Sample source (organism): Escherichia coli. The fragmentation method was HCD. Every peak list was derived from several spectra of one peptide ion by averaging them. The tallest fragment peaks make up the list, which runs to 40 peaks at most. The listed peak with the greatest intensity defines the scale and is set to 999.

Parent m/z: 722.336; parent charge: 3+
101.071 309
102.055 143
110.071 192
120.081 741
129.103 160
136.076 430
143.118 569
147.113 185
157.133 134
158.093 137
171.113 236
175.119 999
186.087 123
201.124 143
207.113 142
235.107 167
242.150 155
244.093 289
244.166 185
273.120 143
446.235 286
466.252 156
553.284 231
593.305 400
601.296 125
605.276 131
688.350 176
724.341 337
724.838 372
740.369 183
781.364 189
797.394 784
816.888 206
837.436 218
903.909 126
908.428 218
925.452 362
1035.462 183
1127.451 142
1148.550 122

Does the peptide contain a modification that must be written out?
Yes, it is modified: oxidation on M5 and a sodium ion in place of a proton on D8.

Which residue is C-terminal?
Arginine, R.

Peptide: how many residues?
Residue count: 20.

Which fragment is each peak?
101.071 imm. Q; 120.081 imm. F; 143.118 a(2); 158.093 y(1)-NH3; 171.113 b(2); 175.119 y(1); 186.087 QG internal; 242.150 LQ internal; 244.166 a(3); 273.120 y(2)-NH3; 446.235 y(4); 593.305 y(5); 740.369 y(6); 781.364 y(14)++; 797.394 y(7); 816.888 y(15)++; 908.428 y(8)-NH3; 925.452 y(8); 1127.451 b(11)

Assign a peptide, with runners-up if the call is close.
GLTNM(+15.99)ALDDSALQGFFGVDR with a sodium ion in place of a proton (+21.982 Da); the site is not settled
Match probability: 0.99
Could also be: -

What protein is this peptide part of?
Outer membrane protein assembly factor BamD (bamD, P0AC02), residues 113 to 132.